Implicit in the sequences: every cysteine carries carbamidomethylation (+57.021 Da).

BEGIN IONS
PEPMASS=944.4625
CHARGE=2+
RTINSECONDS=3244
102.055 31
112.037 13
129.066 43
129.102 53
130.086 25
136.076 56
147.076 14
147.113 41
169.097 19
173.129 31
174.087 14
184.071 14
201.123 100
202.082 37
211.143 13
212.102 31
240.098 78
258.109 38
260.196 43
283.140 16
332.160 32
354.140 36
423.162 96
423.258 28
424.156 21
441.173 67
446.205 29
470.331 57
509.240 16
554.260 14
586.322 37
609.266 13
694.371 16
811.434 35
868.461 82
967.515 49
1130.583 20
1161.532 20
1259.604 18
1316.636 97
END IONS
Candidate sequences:
* EQNSLGEYVGGPAYYLK (firm)
Formula: C86H126N20O28; Monoisotopic mass: 1886.9050 Da; Precursor error: +2.9 ppm; Backbone bonds with an ion: 10 of 16; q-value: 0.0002; Protein: Sodium:alanine symporter family protein (agcS, S5ZYR9); Observed mass: 1886.910 Da; Stretches of unproven order: E1-Q2, N3-L5, G6-E7, G11-A13
Matched peaks:
ion	m/z
internal SL	201.123
y12+	1316.636
y8+	868.461
b2-H2O+	240.098
b4-H2O+	441.173
immonium Y	136.076
y1-H2O+	129.102
y9+	967.515
y2+	260.196
y1+	147.113
b2+	258.109
y4+	586.322
internal NS	202.082
b3-H2O+	354.140
y7+	811.434
internal PAY	332.160
a1+	102.055
internal SL-CO	173.129
internal GGP	212.102
y3+	423.258
y1-NH3+	130.086
y10+	1130.583
internal PA	169.097
internal GGPA	283.140
b5-H2O+	554.260
internal NS-H2O	184.071
internal NS-CO	174.087

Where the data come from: Recorded for this sample: organism: Treponema pedis; material: cell pellet. The enzyme used for digestion was trypsin. The instrument used was Q Exactive.